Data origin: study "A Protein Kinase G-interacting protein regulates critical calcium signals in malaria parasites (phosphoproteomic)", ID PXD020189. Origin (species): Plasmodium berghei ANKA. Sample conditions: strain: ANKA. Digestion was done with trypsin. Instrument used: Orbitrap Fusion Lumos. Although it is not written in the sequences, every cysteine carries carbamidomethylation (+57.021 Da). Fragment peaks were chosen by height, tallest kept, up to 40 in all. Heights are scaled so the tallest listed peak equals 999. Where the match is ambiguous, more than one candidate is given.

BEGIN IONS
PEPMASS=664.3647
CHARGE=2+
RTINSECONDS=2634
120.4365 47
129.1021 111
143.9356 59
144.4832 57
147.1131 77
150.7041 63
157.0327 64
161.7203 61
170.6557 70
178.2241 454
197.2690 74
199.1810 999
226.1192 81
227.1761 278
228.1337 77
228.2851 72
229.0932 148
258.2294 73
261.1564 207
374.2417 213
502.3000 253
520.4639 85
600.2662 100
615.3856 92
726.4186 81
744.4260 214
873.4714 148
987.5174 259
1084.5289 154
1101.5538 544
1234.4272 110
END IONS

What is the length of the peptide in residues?
It has 11 residues.

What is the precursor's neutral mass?
The value is 1326.715 Da, the product of (m/z − 1.00728) and 2.

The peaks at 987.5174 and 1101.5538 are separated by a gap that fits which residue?
Spacing 114.0364 -> asparagine (N), residue mass 114.0429.

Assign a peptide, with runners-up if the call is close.
IINNEEIQINK (firm, 99%)

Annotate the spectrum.
147.1131,y1
261.1564,y2
374.2417,y3
502.3000,y4
615.3856,y5
744.4260,y6
873.4714,y7
987.5174,y8
1101.5538,y9
227.1761,b2
129.1021,y1-H2O
726.4186,y6-H2O
1084.5289,y9-NH3
199.1810,a2
228.1337,int IN
229.0932,int NN

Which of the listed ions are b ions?
b2.

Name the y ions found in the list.
y1, y2, y3, y4, y5, y6, y7, y8 and y9.

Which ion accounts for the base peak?
Identity of m/z 199.1810: a2 - the first 2 residues (II), charge 1+, minus CO.